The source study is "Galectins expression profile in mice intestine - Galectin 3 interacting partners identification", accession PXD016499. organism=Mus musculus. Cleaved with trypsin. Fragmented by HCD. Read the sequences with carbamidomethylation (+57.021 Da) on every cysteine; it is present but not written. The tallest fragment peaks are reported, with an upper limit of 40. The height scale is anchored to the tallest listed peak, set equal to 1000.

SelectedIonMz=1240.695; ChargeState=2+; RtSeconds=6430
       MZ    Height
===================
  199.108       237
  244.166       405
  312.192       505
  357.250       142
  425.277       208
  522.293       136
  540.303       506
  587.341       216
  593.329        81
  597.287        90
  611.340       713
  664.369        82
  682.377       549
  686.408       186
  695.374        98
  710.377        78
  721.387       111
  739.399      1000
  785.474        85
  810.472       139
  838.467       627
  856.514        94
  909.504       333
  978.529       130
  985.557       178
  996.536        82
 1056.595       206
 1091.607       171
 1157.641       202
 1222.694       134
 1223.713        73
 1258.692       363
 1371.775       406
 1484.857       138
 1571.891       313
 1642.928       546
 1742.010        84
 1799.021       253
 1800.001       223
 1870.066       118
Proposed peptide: [Delta:H(2)C(2)]-TALLDAAGVASLLTTAEAVVTEIPK
Chance of being right: 90%
Theoretical neutral mass: 2479.3785 Da | Matched intensity: 95% | Bonds covered: 21 of 24 | Species: Mus musculus | Measured neutral mass: 2479.375 Da
Assignments:
244.17,y_2 +PK
357.25,y_3 +I
587.34,y_5 +TE
686.41,y_6 +V
785.47,y_7 +V
856.51,y_8 +A
985.56,y_9 +E
1056.60,y_10 +A
1157.64,y_11 +T
1258.69,y_12 +T
1371.78,y_13 +L
1484.86,y_14 +L
1571.89,y_15 +S
1642.93,y_16 +A
1742.01,y_17 +V
1799.02,y_18 +G
1870.07,y_19 +A
199.11,b_2 +[Delta:H(2)C(2)]-TA
312.19,b_3 +L
425.28,b_4 +L
540.30,b_5 +D
611.34,b_6 +A
682.38,b_7 +A
739.40,b_8 +G
838.47,b_9 +V
909.50,b_10 +A
996.54,b_11 +S
1222.69,b_13 +LL
522.29,b_5-H2O
593.33,b_6-H2O
664.37,b_7-H2O
721.39,b_8-H2O
978.53,b_11-H2O
1091.61,b_12-H2O
810.47,a_9